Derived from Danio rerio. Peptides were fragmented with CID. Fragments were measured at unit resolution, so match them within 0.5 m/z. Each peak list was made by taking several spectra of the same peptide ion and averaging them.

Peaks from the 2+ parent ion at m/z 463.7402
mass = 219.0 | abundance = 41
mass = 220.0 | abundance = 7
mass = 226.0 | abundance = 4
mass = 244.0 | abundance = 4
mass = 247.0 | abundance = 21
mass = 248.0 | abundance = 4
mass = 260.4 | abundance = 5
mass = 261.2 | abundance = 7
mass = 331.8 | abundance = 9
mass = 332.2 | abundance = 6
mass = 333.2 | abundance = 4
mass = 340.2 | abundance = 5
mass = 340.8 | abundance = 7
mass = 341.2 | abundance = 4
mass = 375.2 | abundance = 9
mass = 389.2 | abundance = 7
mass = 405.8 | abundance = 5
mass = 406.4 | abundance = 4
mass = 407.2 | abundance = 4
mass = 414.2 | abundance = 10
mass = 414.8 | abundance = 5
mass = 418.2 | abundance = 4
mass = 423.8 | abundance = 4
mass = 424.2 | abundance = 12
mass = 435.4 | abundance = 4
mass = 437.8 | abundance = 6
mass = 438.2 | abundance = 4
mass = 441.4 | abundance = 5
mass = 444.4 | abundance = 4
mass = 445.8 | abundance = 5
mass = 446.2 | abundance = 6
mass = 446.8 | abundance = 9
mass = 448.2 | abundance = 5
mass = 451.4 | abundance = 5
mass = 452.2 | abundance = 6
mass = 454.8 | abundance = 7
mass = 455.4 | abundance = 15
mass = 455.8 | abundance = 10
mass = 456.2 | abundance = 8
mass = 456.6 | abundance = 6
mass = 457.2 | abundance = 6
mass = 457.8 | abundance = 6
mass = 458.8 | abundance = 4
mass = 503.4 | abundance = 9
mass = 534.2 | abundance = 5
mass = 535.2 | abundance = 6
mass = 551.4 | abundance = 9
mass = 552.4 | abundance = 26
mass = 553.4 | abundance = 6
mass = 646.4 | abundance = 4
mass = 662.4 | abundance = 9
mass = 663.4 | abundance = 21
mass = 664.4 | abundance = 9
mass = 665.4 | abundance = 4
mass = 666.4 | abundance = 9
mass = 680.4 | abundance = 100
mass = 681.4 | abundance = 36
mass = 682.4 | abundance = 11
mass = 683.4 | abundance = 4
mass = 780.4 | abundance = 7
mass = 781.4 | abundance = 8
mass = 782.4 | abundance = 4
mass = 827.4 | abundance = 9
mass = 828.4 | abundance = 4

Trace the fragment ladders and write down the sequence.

Taking the precursor at m/z 463.7402 with its charge of 2+, we get a neutral mass of 925.466 Da.

y ladder from the C-terminus, baseline water + proton = 19.018:
y2 261.2: +242.2 = a mass that would fit E + L/I, or K/Q + N
y3 424.2: +163.0 = Y
y4 552.4: +128.2 = K/Q
y5 680.4: +128.0 = K/Q
y6 827.4: +147.0 = F
Beyond the last y ion, up to the whole peptide (MH+): 99.1 = V

From the N-terminus, the b series, with one proton (1.007) as its origin:
b? 375.2: +374.2 = a gap of unknown composition
b? 503.4: +128.2 = K/Q
b? 666.4: +163.0 = Y
b? 780.4: +114.0 = N
Whole peptide (MH+, less water) minus the last b ion: 128.1 = K/Q

The matched peptide is VFQQYNK, calculated mass 925.466 Da. The mass differences alone cannot distinguish K from Q.

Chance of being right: 0.99
Peak labels:
219.0 a2
261.2 y2
375.2 b3
414.2 y6^2+
424.2 y3
503.4 b4
552.4 y4
553.4 y4 isotope
662.4 y5-18
663.4 y5-17
664.4 y5-17 isotope
666.4 b5
680.4 y5
681.4 y5 isotope
780.4 b6
827.4 y6
828.4 y6 isotope